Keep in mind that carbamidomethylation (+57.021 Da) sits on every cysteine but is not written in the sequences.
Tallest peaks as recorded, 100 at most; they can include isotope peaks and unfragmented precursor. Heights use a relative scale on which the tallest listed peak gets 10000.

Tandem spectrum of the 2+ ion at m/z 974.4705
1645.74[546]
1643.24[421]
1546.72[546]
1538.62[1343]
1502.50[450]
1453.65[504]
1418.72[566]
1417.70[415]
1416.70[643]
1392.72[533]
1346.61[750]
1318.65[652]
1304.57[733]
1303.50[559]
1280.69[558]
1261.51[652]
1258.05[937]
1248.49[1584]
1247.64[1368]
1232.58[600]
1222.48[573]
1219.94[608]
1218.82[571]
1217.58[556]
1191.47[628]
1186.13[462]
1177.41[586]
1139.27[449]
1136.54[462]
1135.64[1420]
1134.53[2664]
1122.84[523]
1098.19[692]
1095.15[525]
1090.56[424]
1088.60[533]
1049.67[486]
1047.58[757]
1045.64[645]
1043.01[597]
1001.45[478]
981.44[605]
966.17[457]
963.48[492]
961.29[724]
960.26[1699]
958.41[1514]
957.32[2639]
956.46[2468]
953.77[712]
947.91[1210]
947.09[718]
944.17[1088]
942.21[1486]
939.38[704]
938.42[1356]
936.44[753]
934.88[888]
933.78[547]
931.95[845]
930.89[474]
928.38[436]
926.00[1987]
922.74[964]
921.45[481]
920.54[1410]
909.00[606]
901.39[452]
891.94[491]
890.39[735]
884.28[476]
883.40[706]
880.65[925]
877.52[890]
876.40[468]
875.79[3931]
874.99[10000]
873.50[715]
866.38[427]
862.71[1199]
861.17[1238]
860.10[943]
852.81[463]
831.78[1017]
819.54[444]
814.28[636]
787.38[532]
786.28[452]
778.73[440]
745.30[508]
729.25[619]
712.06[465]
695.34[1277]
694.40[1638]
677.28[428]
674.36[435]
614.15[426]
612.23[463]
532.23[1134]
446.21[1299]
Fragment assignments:
| m/z | ion |
|---|---|
| 532.23 | y4 |
| 787.38 | y7 |
| 874.99 | y16 2+ |
| 1001.45 | y9 |
| 1088.60 | y10 |
| 1217.58 | y11 |
| 1232.58 | b12 |
| 1303.50 | b13 |
| 1304.57 | y12 |
| 1416.70 | b14 |
| 1417.70 | b14 isotope |
| 1538.62 | y14 |
Leading candidate: AQPISM(ox)SESDVAALEVER - near certain, 99%
Chemical formula: C80H134N22O32S
Bonds covered: 10 of 17
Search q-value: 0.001

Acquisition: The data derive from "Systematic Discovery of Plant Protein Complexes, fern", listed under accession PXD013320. organism=Ceratopteris richardii. Conditions of this sample: run type: fraction series; material: frond extract; extract: native extract, size exclusion chromatography. Proteolysis: trypsin. Acquisition instrument: Orbitrap Fusion. Expect fragment mass errors of up to 0.5 m/z.